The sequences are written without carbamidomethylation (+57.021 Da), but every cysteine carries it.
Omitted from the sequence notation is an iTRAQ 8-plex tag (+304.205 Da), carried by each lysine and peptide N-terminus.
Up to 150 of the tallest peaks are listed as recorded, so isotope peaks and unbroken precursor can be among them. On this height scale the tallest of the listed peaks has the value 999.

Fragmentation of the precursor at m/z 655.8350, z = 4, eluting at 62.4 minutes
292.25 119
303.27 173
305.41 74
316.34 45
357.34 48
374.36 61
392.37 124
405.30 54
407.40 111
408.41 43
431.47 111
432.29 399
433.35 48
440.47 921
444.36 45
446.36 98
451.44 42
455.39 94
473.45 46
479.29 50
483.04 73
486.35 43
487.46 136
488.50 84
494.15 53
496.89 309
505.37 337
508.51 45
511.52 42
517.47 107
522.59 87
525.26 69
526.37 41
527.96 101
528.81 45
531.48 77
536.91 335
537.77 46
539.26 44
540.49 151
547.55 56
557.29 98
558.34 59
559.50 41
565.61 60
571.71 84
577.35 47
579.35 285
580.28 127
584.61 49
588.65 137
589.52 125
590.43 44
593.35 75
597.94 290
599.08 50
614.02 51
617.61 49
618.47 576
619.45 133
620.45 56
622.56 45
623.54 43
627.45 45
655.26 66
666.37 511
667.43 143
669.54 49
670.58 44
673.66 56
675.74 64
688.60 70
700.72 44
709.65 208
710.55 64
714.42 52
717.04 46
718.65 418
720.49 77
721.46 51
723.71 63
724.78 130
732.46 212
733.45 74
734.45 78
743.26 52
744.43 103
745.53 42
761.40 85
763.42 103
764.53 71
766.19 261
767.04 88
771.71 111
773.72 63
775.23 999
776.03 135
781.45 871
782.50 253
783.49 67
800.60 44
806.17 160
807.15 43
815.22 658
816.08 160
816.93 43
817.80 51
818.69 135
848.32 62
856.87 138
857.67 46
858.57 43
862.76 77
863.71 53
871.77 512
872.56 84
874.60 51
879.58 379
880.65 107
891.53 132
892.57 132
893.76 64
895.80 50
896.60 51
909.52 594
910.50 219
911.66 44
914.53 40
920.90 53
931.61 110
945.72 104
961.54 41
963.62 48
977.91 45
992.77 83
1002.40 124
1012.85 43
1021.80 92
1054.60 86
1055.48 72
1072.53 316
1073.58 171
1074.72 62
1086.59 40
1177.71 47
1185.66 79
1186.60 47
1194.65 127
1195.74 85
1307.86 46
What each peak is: y2 303.27, y3 432.29, y4 579.35, y5 666.37, y6 781.45, y7 909.52, y7²⁺ 455.39, y8 1072.53, y8²⁺ 536.91, y9 1185.66, y9²⁺ 593.35, y12²⁺ 771.71, y13²⁺ 815.22, y14²⁺ 871.77, b1 392.37, b2 505.37, b3 618.47, b4 732.46, b5 879.58, b5²⁺ 440.47, b6²⁺ 496.89, b8 1194.65, b9 1307.86, b10²⁺ 718.65, b11²⁺ 775.23, b15²⁺ 1021.80, y6-H2O 763.42, b2-H2O 487.46, b8-NH3 1177.71, b10-H2O²⁺ 709.65, b11-H2O²⁺ 766.19, y3 13C 433.35, y4 13C 580.28, b3 13C 619.45, y5 13C 667.43, b4 13C 733.45, y6 13C 782.50, b5 13C 880.65, y7 13C 910.50, y8 13C 1073.58, y9 13C 1186.60, b8 13C 1195.74
Proposed sequence: SLLNM[Oxidation]LSDLQIYQDSFEQR - 0.99
Calculated mass: 2619.3157 Da
Precursor mass error: -1.8 ppm
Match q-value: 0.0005
Source protein: Cullin-4B (Cul4b, A6JMK5)
Measured neutral mass: 2619.311 Da
Order not fixed by the main ion series: Q18-R19

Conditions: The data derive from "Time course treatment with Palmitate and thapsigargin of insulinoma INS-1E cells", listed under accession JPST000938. Sample species: Rattus rattus. Sample details: material: INS-1E insulinoma cells; strain: INS-1E. Protease for the digest: trypsin. Instrument used: LTQ Orbitrap Velos. Fragmentation used: CID. MS2 resolution: low (0.5 m/z tolerance).